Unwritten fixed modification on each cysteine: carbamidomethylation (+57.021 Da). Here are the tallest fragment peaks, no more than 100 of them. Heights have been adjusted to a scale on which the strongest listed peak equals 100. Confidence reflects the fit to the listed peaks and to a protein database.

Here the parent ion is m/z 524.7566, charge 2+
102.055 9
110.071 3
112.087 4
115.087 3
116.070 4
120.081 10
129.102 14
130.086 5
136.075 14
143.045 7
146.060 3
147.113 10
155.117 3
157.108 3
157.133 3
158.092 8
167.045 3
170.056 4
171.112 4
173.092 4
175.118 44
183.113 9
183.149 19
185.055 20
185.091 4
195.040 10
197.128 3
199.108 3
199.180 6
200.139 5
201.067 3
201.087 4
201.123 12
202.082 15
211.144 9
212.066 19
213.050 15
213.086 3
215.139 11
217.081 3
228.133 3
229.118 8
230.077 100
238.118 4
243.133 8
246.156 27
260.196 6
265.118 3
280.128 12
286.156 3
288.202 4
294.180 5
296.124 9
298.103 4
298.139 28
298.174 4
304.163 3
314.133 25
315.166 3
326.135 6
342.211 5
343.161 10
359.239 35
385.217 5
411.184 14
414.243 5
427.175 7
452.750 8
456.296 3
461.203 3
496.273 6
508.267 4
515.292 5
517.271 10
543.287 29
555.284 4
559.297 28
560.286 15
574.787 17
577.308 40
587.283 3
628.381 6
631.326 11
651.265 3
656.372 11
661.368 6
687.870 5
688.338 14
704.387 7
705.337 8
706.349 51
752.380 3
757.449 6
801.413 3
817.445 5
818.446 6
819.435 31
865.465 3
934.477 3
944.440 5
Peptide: DNLEW(diox)LAR, very likely, 90%
Modifications: dioxidation on W5
Chemical formula: C45H69N13O16
Calculated monoisotopic mass: 1047.4985 Da
Mass error: +0.1 ppm
Matched intensity: 49%
Backbone bonds with an ion: 6 of 7
Neutral mass: 1047.499 Da
Order taken from the database: D1-N2
Peak assignments: 175.118 [y1]; 246.156 [y2]; 359.239 [y3]; 577.308 [y4]; 706.349 [y5]; 819.435 [y6]; 230.077 [b2]; 343.161 [b3]; 157.108 [y1-H2O]; 158.092 [y1-NH3]; 342.211 [y3-NH3]; 559.297 [y4-H2O]; 560.286 [y4-NH3]; 688.338 [y5-H2O]; 212.066 [b2-H2O]; 213.050 [b2-NH3]; 326.135 [b3-NH3]; 202.082 [a2]; 315.166 [a3]; 200.139 [internal NL-CO]; 215.139 [internal LE-CO]; 228.133 [internal NL]; 243.133 [internal LE]; 461.203 [internal LEW(diox)]; 102.055 [imm E]; 112.087 [imm R-NH3]

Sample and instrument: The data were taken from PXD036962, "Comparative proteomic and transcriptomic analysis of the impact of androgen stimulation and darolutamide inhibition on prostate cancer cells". In terms of species, the sample is from Homo sapiens. Sample details: strain: VCaP; material: prostate cancer cell line. enzyme=trypsin. Instrument and fragmentation method: Q Exactive Plus, HCD.